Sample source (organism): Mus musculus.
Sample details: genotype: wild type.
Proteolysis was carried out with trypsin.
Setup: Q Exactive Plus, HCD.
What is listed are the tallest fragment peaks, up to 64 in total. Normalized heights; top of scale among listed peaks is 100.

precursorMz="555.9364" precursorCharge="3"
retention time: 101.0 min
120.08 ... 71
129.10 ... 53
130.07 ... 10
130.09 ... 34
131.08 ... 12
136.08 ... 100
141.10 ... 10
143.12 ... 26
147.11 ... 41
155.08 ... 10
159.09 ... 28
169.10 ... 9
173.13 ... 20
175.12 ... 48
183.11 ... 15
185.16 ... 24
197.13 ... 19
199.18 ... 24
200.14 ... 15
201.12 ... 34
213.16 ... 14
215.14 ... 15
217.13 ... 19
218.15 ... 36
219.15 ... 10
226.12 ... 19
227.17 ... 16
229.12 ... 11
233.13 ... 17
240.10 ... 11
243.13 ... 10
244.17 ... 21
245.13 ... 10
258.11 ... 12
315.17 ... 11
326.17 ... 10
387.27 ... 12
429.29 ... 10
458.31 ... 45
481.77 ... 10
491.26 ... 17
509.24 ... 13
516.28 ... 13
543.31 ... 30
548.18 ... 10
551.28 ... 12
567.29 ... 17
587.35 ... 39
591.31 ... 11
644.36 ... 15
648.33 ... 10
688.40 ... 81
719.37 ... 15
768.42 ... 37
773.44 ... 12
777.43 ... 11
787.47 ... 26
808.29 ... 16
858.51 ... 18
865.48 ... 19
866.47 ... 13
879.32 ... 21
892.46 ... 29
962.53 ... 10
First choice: SANC(+57.02)DPYAVTEAIVR
Reliability: 99%
Mods: carbamidomethylation on C4; Error: +2.7 ppm; Matched intensity: 30%; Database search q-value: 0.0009; Observed mass: 1664.787 Da; Residues the ladder does not order: S1-D5, P6-Y7, I13-V14
Peak assignments:
120.08 ... 71 <none>
129.10 ... 53 <none>
130.07 ... 10 <none>
130.09 ... 34 <none>
131.08 ... 12 <a2>
136.08 ... 100 <Y immonium>
141.10 ... 10 <none>
143.12 ... 26 <none>
147.11 ... 41 <none>
155.08 ... 10 <none>
159.09 ... 28 <none>
169.10 ... 9 <none>
173.13 ... 20 <none>
175.12 ... 48 <y1>
183.11 ... 15 <none>
185.16 ... 24 <none>
197.13 ... 19 <none>
199.18 ... 24 <none>
200.14 ... 15 <none>
201.12 ... 34 <none>
213.16 ... 14 <none>
215.14 ... 15 <none>
217.13 ... 19 <none>
218.15 ... 36 <none>
219.15 ... 10 <none>
226.12 ... 19 <none>
227.17 ... 16 <none>
229.12 ... 11 <none>
233.13 ... 17 <none>
240.10 ... 11 <none>
243.13 ... 10 <none>
244.17 ... 21 <none>
245.13 ... 10 <none>
258.11 ... 12 <none>
315.17 ... 11 <none>
326.17 ... 10 <none>
387.27 ... 12 <y3>
429.29 ... 10 <none>
458.31 ... 45 <y4>
481.77 ... 10 <none>
491.26 ... 17 <none>
509.24 ... 13 <none>
516.28 ... 13 <none>
543.31 ... 30 <none>
548.18 ... 10 <b5>
551.28 ... 12 <none>
567.29 ... 17 <none>
587.35 ... 39 <y5>
591.31 ... 11 <none>
644.36 ... 15 <none>
648.33 ... 10 <none>
688.40 ... 81 <y6>
719.37 ... 15 <none>
768.42 ... 37 <none>
773.44 ... 12 <none>
777.43 ... 11 <none>
787.47 ... 26 <y7>
808.29 ... 16 <b7>
858.51 ... 18 <y8>
865.48 ... 19 <none>
866.47 ... 13 <none>
879.32 ... 21 <b8>
892.46 ... 29 <none>
962.53 ... 10 <none>